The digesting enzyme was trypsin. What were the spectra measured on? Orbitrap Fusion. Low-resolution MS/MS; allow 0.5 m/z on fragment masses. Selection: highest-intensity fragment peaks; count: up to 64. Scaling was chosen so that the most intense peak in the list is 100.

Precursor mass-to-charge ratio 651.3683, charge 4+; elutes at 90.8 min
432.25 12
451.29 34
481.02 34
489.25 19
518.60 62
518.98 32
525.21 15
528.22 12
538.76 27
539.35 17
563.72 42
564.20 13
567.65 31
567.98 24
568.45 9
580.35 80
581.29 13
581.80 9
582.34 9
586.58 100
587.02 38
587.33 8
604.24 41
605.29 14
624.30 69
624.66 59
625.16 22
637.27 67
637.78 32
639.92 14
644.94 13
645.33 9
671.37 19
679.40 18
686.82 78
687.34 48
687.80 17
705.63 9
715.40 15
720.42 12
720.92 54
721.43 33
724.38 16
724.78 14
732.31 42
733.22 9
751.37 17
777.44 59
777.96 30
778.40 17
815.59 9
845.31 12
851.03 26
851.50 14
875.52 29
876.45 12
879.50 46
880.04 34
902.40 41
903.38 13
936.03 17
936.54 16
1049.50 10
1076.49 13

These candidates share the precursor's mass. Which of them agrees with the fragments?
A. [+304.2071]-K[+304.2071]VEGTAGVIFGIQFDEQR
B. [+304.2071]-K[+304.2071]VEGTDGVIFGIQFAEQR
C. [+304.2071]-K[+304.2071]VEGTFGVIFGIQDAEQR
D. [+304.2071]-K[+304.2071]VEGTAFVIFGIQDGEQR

D ([+304.2071]-K[+304.2071]VEGTAFVIFGIQDGEQR).

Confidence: 99%
Peak assignments: 777.44 b9++; 720.92 b8++; 879.50 b11++; 732.31 y6+; 604.24 y5+; 902.40 y8+; 851.03 b10++; 489.25 y4+; 671.37 b7++; 936.03 b12++; 525.21 y9++; 605.29 y5+ 13C; 903.38 y8+ 13C; 845.31 y7+; 432.25 y3+; 1049.50 y9+; 581.80 y10++; 733.22 y6+ 13C